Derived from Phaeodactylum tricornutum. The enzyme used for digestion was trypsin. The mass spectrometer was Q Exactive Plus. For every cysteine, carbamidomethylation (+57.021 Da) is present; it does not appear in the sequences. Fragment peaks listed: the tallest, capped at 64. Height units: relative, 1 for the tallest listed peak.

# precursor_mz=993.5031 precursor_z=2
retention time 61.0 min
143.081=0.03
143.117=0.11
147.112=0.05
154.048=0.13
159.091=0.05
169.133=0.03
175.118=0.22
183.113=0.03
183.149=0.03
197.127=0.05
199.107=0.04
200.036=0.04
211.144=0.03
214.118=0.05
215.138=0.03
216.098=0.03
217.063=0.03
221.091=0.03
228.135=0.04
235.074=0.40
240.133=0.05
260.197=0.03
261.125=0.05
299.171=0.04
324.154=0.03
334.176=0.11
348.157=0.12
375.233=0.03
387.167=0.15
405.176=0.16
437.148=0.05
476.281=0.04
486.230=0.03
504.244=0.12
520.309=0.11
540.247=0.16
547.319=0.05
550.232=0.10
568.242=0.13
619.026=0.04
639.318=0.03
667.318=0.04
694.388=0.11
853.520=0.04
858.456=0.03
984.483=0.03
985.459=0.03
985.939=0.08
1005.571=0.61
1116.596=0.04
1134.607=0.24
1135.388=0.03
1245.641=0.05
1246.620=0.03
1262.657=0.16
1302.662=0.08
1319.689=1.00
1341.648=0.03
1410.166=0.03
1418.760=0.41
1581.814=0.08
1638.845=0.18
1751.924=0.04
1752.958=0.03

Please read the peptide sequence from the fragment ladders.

Precursor m/z 993.5031, charge 2+, neutral mass 1984.992 Da.

With water plus a proton (19.018) as the starting point, the y ladder from the C-terminus reads:
y1 175.118: +156.100 = R
y3 375.233: +200.115 = a gap (could be L/I + S, or T + V, in either order)
y4 476.281: +101.048 = T
y5 547.319: +71.038 = A
y6 694.388: +147.069 = F
y(n) 1005.571: +311.183 = an open gap
y(n) 1134.607: +129.036 = E
y(n) 1262.657: +128.050 = Q
y(n) 1319.689: +57.032 = G
y(n) 1418.760: +99.071 = V
y(n) 1581.814: +163.054 = Y
y(n) 1638.845: +57.031 = G
y(n) 1751.924: +113.079 = L/I
From the last y ion to the whole peptide (MH+): 234.07 = a gap (could be M(+15.99) + S, in either order)

For the b series, read from the N-terminus and start from a proton (1.007):
b2 235.074: +234.067 = a gap (could be M(+15.99) + S, in either order)
b3 348.157: +113.083 = L/I
b4 405.176: +57.019 = G
b5 568.242: +163.066 = Y
b6 667.318: +99.076 = V

Sequence with mass gaps: <gap 234.067>LGYVGQE<gap 311.183>FAT<gap 200.115>R. Any L could be I.

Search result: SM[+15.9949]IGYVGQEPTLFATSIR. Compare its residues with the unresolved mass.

234.067 Da is SM[+15.9949], whose residues add up to 234.067.
311.183 Da is PTL, whose residues add up to 311.185.
200.115 Da is SI, whose residues add up to 200.116.
Total: 1984.993 Da calculated, 1984.992 Da from the precursor.

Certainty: 0.99
Matched peaks:
- y(1), 175.118
- int(TL-H2O), 197.127
- int(PT), 199.107
- int(TL), 215.138
- b(2)-H2O, 217.063
- int(GY), 221.091
- b(2), 235.074
- int(M[+15.9949]I), 261.125
- int(IGY), 334.176
- b(3), 348.157
- y(3), 375.233
- b(4)-H2O, 387.167
- b(4), 405.176
- y(4), 476.281
- b(5)-CH4SO, 504.244
- a(5), 540.247
- y(5), 547.319
- b(5)-H2O, 550.232
- b(5), 568.242
- a(6), 639.318
- b(6), 667.318
- y(6), 694.388
- parent-H2O++, 984.483
- y(9), 1005.571
- y(10)-H2O, 1116.596
- y(10), 1134.607
- y(11)-NH3, 1245.641
- y(11), 1262.657
- y(12)-NH3, 1302.662
- y(12), 1319.689
- y(13), 1418.760
- y(14), 1581.814
- y(15), 1638.845
- y(16), 1751.924